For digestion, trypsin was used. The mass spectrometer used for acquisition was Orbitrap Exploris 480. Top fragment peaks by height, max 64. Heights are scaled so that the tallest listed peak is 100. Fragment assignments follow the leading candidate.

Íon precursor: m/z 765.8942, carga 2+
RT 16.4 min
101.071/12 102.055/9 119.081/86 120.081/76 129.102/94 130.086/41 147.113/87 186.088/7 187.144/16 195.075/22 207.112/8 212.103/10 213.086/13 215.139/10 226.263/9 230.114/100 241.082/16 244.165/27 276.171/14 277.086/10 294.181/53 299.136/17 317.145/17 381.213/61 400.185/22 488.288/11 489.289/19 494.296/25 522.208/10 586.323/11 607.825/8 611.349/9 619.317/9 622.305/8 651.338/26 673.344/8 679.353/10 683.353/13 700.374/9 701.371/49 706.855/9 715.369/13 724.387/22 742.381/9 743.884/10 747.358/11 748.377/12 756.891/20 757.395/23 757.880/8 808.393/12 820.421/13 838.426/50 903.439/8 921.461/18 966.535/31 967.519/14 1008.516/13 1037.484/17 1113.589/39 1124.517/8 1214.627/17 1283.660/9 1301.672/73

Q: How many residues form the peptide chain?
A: Number of residues: 13.

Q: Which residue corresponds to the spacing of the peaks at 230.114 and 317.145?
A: The separation is 87.031, consistent with serine (S) at residue mass 87.032.

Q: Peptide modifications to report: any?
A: No, none.

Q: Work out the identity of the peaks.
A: [(147.113, "y1"), (294.181, "y2"), (381.213, "y3"), (494.296, "y4"), (724.387, "y6"), (838.426, "y7"), (966.535, "y8"), (1113.589, "y9"), (607.825, "y10^2+"), (1301.672, "y11"), (651.338, "y11^2+"), (715.369, "y12^2+"), (230.114, "b2"), (317.145, "b3"), (1037.484, "b9"), (129.102, "y1-18"), (130.086, "y1-17"), (276.171, "y2-18"), (820.421, "y7-18"), (1283.660, "y11-18"), (706.855, "y12-17^2+"), (212.103, "b2-18"), (213.086, "b2-17"), (299.136, "b3-18"), (400.185, "b4-18"), (756.891, "p-18^2+"), (101.071, "imm. Q"), (102.055, "imm. E"), (120.081, "imm. F"), (757.395, "p-18^2+ isotope")]

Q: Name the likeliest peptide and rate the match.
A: TQSTFKNTEISFK [very strong, 99%]

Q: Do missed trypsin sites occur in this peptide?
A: 1: after K6.

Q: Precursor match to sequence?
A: We calculate m/z 765.8936, so the error is +0.8 ppm.

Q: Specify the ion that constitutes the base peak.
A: m/z 230.114: b2, the first 2 residues (TQ), charge 1+.

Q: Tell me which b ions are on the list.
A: b2, b3 and b9.